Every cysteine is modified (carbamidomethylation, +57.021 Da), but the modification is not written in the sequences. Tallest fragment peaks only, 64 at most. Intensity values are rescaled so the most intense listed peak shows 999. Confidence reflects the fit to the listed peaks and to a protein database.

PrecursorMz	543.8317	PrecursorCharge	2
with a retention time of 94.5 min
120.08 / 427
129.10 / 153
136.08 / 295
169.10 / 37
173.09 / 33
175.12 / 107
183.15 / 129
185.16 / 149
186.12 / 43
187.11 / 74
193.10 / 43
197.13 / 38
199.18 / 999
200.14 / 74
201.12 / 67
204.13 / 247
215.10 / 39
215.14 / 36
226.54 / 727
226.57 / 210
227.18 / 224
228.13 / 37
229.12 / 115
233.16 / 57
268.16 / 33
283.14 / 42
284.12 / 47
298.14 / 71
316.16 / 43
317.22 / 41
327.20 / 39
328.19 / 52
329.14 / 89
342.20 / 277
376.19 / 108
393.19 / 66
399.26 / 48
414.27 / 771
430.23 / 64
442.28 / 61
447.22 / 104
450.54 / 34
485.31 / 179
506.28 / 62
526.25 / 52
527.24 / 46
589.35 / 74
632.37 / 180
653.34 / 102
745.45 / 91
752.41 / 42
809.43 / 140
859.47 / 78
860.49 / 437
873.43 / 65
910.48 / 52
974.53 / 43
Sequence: LIDLFAPIGK
How sure: 99%
PTMs: none; Calculated mass: 1085.6485 Da; Bond coverage: 7 of 9; Protein: Transcription termination factor Rho (rho, H9UBJ4); Species: Fervidobacterium pennivorans; Measured neutral mass: 1085.649 Da; Residues whose order the peaks leave open: G9-K10
Assigned peaks:
120.08 / 427 imm F
129.10 / 153 y1-H2O+
136.08 / 295 unknown
169.10 / 37 internal AP
173.09 / 33 unknown
175.12 / 107 unknown
183.15 / 129 unknown
185.16 / 149 unknown
186.12 / 43 y2-H2O+
187.11 / 74 y2-NH3+
193.10 / 43 unknown
197.13 / 38 unknown
199.18 / 999 a2+
200.14 / 74 unknown
201.12 / 67 internal ID-CO
204.13 / 247 y2+
215.10 / 39 unknown
215.14 / 36 unknown
226.54 / 727 unknown
226.57 / 210 unknown
227.18 / 224 b2+
228.13 / 37 unknown
229.12 / 115 internal ID
233.16 / 57 unknown
268.16 / 33 internal PIG
283.14 / 42 unknown
284.12 / 47 unknown
298.14 / 71 unknown
316.16 / 43 unknown
317.22 / 41 y3+
327.20 / 39 unknown
328.19 / 52 unknown
329.14 / 89 unknown
342.20 / 277 b3+
376.19 / 108 internal DLF
393.19 / 66 unknown
399.26 / 48 unknown
414.27 / 771 y4+
430.23 / 64 unknown
442.28 / 61 unknown
447.22 / 104 internal DLFA
450.54 / 34 unknown
485.31 / 179 y5+
506.28 / 62 unknown
526.25 / 52 unknown
527.24 / 46 unknown
589.35 / 74 unknown
632.37 / 180 y6+
653.34 / 102 unknown
745.45 / 91 y7+
752.41 / 42 unknown
809.43 / 140 unknown
859.47 / 78 unknown
860.49 / 437 y8+
873.43 / 65 unknown
910.48 / 52 unknown
974.53 / 43 unknown

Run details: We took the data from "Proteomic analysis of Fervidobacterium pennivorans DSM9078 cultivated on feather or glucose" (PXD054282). The sample comes from Fervidobacterium pennivorans DSM 9078. Sample conditions: strain: DSM 9078; genome: CP003260. Protease for the digest: trypsin. The mass spectrometer used for acquisition was Orbitrap Exploris 480.